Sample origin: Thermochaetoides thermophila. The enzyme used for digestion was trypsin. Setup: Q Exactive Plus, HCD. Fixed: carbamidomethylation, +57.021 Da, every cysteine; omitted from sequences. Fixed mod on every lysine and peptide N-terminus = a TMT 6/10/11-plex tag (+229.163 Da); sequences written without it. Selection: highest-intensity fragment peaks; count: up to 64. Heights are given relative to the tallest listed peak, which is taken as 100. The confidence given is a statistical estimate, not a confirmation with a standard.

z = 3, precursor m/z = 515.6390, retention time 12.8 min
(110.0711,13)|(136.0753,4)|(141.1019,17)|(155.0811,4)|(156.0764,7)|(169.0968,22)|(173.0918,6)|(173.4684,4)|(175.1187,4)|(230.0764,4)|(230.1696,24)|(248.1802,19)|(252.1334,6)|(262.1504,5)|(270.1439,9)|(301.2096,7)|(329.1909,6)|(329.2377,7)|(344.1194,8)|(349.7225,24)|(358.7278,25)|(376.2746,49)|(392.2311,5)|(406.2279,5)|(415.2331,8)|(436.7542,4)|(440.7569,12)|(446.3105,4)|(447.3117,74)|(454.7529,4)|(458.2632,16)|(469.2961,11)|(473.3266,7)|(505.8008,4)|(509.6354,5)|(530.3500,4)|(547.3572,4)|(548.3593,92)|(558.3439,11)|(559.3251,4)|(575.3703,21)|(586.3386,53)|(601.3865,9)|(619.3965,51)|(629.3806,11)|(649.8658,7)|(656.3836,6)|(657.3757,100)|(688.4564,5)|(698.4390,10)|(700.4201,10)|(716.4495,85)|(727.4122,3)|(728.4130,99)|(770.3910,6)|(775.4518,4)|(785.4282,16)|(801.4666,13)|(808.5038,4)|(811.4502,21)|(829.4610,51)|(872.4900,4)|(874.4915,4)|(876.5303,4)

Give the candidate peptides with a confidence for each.
VGEAAATPATAK 99%

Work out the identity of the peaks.
  141.10 PA-CO internal
  155.08 AT-H2O internal
  169.10 PA internal
  173.09 AT internal
  230.17 tag ion
  252.13 ATP-H2O internal
  270.14 ATP internal
  329.24 b1
  349.72 y5-H2O 2+
  358.73 y5 2+
  376.27 y1
  406.23 y11 3+
  447.31 y2
  509.64 parent-H2O 3+
  530.35 y3-H2O
  548.36 y3
  558.34 a4
  586.34 b4
  601.39 y4-H2O
  619.40 y4
  629.38 a5
  657.38 b5
  698.44 y5-H2O
  700.42 a6
  716.45 y5
  728.41 b6
  801.47 a7
  811.45 b7-H2O
  829.46 b7